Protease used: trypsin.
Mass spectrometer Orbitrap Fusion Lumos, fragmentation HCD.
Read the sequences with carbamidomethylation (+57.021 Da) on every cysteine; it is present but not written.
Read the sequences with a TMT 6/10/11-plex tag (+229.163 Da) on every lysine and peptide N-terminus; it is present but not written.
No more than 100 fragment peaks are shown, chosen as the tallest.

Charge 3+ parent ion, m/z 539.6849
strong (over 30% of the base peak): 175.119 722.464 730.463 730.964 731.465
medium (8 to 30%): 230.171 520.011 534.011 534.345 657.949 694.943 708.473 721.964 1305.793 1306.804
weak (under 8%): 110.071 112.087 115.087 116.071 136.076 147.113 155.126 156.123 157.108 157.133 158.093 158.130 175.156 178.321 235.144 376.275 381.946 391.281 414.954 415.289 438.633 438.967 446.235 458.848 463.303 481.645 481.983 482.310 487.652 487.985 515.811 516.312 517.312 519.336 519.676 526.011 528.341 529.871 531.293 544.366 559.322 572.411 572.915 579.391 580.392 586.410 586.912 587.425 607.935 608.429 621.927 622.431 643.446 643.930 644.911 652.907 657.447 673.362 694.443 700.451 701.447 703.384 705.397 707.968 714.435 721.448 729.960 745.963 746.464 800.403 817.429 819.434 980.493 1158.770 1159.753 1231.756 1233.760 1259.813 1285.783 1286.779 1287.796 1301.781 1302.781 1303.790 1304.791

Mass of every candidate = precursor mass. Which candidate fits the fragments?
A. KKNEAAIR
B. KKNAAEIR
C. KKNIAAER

C, peptide KKNIAAER. Number of matched b and y ions: 7 for A, 7 for B and 11 for C.

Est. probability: 0.99
Peak assignments: 175.12 is y1, 534.35 is parent-NH3 3+ 13C, 230.17 is tag ion, 721.96 is b7 2+, 534.01 is parent-NH3 3+, 657.95 is b6 2+ 13C, 622.43 is b5 2+ 13C, 621.93 is b5 2+, 657.45 is b6 2+, 586.91 is b4 2+ 13C, 586.41 is b4 2+, 529.87 is b3 2+, 446.24 is y4, 158.09 is y1-NH3, 673.36 is y6, 587.43 is b1, 559.32 is y5, 157.11 is y1-H2O, 516.31 is y7 2+ 13C, 515.81 is y7 2+, 112.09 is imm(R-NH3)